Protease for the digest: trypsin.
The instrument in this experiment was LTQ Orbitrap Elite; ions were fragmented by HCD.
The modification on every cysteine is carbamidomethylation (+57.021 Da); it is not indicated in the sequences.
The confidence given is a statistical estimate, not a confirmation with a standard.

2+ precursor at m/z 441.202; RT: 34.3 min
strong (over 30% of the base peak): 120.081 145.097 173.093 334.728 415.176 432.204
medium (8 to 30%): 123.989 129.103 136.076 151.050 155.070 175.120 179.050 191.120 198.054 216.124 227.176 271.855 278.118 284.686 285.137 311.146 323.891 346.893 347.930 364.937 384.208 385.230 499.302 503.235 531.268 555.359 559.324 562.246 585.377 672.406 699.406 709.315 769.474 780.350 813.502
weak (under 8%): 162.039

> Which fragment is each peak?
y(1) 179.050
y(2) 278.118
y(3) 415.176
y(4) 562.246
y(5) 709.315
y(6) 780.350
b(2) 173.093
a(2) 145.097
precursor-H2O++ 432.204
internal FH 285.137
Imm-F 120.081

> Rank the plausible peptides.
TAFFHVC - 99%

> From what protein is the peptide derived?
Cyclic GMP-AMP synthase (CGAS, Q8N884), residues 440 to 446.

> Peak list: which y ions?
y1, y2, y3, y4, y5 and y6.

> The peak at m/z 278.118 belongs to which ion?
It is y(2) at m/z 278.118: the last 2 residues (VC), charge 1+.

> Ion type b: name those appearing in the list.
b2.